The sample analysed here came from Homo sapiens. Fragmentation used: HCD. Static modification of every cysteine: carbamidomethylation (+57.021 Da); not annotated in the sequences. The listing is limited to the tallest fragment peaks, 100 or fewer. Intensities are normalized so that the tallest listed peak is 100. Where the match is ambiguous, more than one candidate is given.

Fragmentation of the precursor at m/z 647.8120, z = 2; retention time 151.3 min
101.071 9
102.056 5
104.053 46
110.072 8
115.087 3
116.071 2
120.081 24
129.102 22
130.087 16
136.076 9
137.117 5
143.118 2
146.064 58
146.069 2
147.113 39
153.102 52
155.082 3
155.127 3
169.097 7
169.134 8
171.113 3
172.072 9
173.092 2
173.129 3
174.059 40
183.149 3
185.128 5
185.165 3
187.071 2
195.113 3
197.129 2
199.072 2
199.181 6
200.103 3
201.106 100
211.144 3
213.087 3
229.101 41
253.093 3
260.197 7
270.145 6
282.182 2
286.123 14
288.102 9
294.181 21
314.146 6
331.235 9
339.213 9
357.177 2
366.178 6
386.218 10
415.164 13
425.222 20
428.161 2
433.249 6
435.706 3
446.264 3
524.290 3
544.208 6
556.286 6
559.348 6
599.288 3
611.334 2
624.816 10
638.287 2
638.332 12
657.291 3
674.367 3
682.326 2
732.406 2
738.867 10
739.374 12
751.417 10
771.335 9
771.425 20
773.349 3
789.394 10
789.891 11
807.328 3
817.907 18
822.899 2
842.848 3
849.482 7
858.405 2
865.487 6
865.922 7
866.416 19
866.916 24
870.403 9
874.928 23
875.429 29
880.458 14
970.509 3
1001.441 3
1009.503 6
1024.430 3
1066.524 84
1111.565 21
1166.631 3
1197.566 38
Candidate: PMGEEINVMFK, 0.99
Molecular formula: C57H91N13O17S2
Calculated mass: 1293.6097 Da
Backbone bonds with an ion: 10 of 10
Protein match: Phosphatidylinositol 4-phosphate 3-kinase C2 domain-containing subunit alpha (PIK3C2A, O00443)
Position in protein: 1128-1138
Species: Homo sapiens
Peak assignments:
immonium E 102.056
immonium M 104.053
immonium F 120.081
y1-18 129.102
y1-17 130.087
y1 147.113
int GE 187.071
a2 201.106
b2 229.101
b3 286.123
y2 294.181
int EIN 357.177
b4 415.164
y3 425.222
y4 524.290
b5 544.208
y10(2+) 599.288
y5 638.332
b6 657.291
y6 751.417
b7 771.335
b8 870.403
y7 880.458
b9 1001.441
y8 1009.503
y9 1066.524
y10 1197.566